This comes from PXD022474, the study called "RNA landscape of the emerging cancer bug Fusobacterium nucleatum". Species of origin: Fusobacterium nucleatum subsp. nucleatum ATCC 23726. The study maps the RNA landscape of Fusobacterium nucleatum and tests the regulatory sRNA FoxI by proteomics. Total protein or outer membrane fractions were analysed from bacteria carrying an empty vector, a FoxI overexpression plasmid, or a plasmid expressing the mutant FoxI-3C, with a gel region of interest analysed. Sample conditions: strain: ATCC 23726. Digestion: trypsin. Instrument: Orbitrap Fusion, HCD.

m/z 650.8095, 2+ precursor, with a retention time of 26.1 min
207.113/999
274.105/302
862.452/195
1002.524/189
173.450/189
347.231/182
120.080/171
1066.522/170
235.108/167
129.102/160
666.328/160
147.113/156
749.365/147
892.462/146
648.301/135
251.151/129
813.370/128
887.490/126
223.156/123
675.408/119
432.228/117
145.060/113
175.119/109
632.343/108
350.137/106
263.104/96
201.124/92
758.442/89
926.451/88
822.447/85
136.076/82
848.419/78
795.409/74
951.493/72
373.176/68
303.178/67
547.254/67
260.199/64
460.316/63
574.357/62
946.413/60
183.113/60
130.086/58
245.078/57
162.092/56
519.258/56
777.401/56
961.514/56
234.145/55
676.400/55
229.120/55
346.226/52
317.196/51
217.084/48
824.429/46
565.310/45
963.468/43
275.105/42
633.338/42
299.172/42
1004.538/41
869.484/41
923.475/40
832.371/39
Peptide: SFDEM(ox)TNLSLK
Estimated confidence: confident
Alternative assignments: nothing close
Elemental formula: C55H89N13O21S
Calculated monoisotopic mass: 1299.6017 Da
Protein: Probable dual-specificity RNA methyltransferase RlmN (rlmN, Q8RFZ9)
Location: 44-54
Measured neutral mass: 1299.604 Da
Ion assignments:
147.113	y1+
260.199	y2+
347.231	y3+
460.316	y4+
574.357	y5+
675.408	y6+
822.447	y7+
951.493	y8+
1066.522	y9+
235.108	b2+
350.137	b3+
129.102	y1-H2O+
130.086	y1-NH3+
758.442	y7-CH4SO+
887.490	y8-CH4SO+
1002.524	y9-CH4SO+
207.113	a2+
120.080	immonium F
Another precursor seems to contribute: SGEVLM(ox)FENTR, 2+, precursor 649.81. Ions: b2+ 145.060, y1+ 175.119, b3+ 274.105, b4+ 373.176, y4+ 519.258, y5+ 666.328, y7+ 926.451